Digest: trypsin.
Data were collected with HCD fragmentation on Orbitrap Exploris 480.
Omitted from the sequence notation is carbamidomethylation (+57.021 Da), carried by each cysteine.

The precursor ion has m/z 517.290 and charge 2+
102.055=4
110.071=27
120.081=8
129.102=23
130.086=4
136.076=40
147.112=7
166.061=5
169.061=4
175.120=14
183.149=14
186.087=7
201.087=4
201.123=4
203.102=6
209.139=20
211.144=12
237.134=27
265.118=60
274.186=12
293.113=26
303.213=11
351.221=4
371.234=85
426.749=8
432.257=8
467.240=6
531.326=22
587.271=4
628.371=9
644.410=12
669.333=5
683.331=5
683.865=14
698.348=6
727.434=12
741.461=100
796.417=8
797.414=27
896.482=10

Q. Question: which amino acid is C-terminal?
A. Arginine (R)

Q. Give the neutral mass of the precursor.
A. Multiplying (m/z − 1.00728) by 2 gives a neutral mass of 1032.565 Da.

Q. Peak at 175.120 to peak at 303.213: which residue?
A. A difference of 128.093 is observed; it matches lysine (K), residue mass 128.095.

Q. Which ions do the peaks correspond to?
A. Imm-E = 102.055 | Imm-Y = 136.076 | y1 = 175.120 | internal-PL-CO = 183.149 | internal-PL = 211.144 | a2 = 265.118 | b2 = 293.113 | y2 = 303.213 | y6(2+) = 371.234 | y7-H2O(2+) = 426.749 | y3 = 432.257 | y4 = 531.326 | y5 = 644.410 | y6 = 741.461

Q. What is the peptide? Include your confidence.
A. YEPLVEKR [firm]

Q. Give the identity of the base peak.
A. The annotation at m/z 741.461 is y6, which stands for the last 6 residues (PLVEKR), charge 1+.

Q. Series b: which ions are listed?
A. b2.

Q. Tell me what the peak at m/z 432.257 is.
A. At m/z 432.257 the ion is y3, which denotes the last 3 residues (EKR), charge 1+.

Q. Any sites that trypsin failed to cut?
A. Yes: after K7 (1 in all).